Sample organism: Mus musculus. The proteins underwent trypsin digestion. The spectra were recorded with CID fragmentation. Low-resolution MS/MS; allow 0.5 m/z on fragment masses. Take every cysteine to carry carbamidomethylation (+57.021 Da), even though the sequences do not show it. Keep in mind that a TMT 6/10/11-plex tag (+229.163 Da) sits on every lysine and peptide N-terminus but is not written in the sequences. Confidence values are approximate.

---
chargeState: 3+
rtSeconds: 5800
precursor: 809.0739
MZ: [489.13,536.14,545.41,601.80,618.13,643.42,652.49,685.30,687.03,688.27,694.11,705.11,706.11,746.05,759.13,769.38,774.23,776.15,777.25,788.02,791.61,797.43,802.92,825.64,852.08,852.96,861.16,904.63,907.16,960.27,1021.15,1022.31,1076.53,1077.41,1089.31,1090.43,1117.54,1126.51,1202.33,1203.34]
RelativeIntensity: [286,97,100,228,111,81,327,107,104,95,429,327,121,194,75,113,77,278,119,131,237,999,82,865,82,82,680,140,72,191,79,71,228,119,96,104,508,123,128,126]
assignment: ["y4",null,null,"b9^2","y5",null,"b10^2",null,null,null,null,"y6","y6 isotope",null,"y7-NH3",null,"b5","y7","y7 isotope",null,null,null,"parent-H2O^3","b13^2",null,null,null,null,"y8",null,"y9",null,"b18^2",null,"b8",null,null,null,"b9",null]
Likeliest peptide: ENITSDSLLTTNMASENTVR (confident, 99%)
Intensity explained: 42%
Bonds covered: 11 of 19
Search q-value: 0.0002
Source protein: WD repeat-containing protein 44 (Wdr44, Q6NVE8)
Protein's organism: Mus musculus
Residues whose order the peaks leave open: E1-S5, D6-L8, N17-T18, V19-R20